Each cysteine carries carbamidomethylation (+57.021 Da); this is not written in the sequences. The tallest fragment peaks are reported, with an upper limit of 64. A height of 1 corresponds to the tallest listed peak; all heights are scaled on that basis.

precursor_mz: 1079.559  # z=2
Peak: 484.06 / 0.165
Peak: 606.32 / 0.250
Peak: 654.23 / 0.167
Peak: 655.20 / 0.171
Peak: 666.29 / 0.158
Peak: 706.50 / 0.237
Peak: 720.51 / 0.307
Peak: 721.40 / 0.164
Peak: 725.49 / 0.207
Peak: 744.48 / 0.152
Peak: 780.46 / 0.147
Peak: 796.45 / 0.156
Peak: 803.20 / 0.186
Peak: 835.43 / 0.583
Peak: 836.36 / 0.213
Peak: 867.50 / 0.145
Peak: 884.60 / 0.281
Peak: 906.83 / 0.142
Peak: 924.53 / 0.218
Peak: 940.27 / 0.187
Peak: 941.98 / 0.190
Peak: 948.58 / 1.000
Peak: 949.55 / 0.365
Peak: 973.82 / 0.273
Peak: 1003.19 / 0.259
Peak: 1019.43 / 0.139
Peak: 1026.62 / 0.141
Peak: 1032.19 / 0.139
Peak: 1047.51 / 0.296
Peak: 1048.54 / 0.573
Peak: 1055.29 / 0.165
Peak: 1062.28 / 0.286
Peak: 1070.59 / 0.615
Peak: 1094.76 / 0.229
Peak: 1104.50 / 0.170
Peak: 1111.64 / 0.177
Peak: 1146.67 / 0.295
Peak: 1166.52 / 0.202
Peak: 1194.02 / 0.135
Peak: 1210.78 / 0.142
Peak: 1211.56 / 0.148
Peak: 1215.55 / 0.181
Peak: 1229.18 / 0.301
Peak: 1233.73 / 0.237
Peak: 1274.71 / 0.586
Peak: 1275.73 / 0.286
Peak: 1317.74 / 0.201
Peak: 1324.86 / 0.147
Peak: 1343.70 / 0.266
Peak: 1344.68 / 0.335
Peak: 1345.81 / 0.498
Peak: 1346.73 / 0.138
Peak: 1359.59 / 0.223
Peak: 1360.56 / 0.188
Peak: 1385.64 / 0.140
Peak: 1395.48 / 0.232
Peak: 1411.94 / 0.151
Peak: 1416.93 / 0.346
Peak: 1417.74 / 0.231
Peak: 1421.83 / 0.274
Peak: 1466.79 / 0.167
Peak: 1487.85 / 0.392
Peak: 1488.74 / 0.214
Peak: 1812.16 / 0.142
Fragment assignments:
ion	m/z
y5	606.32
y6	720.51
y7	835.43
y8	948.58
y9	1047.51
y10	1146.67
y12	1274.71
y13	1345.81
y14	1416.93
y15	1487.85
y15 2+	744.48
y18	1812.16
y18 2+	906.83
y19 2+	941.98
b9	884.60
b12	1111.64
b13	1210.78
b7-NH3	725.49
b8-NH3	796.45
b9-NH3	867.50
b10-NH3	924.53
b15-NH3	1421.83
precursor-H2O 2+	1070.59
y6 isotope	721.40
y7 isotope	836.36
y8 isotope	949.55
y12 isotope	1275.73
y13 isotope	1346.73
y14 isotope	1417.74
y15 isotope	1488.74
Peptide: QFAPQVAAAGAVVIDNSSAWR
Reliability: high
Calculated monoisotopic mass: 2157.0967 Da
Intensity explained: 56%
Cleavages seen: 12 of 20
Taxon: Cutibacterium granulosum
Neutral mass: 2157.103 Da
Order not shown by the fragments: Q1-F2, P4-V6, G10-A11, S17-R21

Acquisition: In terms of species, the sample is from Cutibacterium granulosum DSM 20700. Digestion protease: trypsin. How were the spectra acquired? On Orbitrap Fusion Lumos, using CID. Low-resolution MS/MS; allow 0.5 m/z on fragment masses.